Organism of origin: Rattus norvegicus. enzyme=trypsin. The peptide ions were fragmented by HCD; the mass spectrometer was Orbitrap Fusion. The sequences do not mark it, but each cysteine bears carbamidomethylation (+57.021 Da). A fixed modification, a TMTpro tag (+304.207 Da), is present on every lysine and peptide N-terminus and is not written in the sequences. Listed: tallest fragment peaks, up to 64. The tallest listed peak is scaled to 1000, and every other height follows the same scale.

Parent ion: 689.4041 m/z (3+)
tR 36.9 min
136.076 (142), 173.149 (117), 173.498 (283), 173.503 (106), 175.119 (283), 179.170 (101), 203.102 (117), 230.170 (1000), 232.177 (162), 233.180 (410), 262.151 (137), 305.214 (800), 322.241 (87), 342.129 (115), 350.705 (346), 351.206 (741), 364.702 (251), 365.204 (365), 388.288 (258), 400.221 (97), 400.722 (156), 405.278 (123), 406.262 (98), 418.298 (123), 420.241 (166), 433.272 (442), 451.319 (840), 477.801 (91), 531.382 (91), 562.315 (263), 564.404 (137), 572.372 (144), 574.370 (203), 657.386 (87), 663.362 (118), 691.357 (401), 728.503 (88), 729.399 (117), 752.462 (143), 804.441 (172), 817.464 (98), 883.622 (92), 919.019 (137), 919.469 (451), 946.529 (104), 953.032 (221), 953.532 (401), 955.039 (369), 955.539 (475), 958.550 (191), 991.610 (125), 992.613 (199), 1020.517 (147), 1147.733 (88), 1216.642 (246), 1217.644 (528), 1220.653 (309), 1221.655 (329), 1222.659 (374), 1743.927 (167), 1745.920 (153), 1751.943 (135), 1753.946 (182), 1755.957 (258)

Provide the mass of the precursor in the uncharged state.
The m/z less the proton mass (1.00728), all multiplied by 3, is 2065.190 Da.

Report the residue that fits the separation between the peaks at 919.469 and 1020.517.
With a residue mass of 101.048, threonine (T) matches the gap of 101.048.

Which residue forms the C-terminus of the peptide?
Lysine (K).

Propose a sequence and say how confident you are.
QEEIDTYKK
Certainty: secure

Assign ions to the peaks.
451.319 (y(1)), 883.622 (y(2)), 1147.733 (y(4)), 574.370 (y(4)(2+)), 817.464 (y(8)(2+)), 433.272 (b(1)), 562.315 (b(2)), 691.357 (b(3)), 804.441 (b(4)), 919.469 (b(5)), 1020.517 (b(6)), 405.278 (a(1)), 663.362 (a(3)), 136.076 (imm Y), 305.214 (intact tag)

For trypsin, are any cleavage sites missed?
The enzyme failed to cut after K8, giving a count of 1.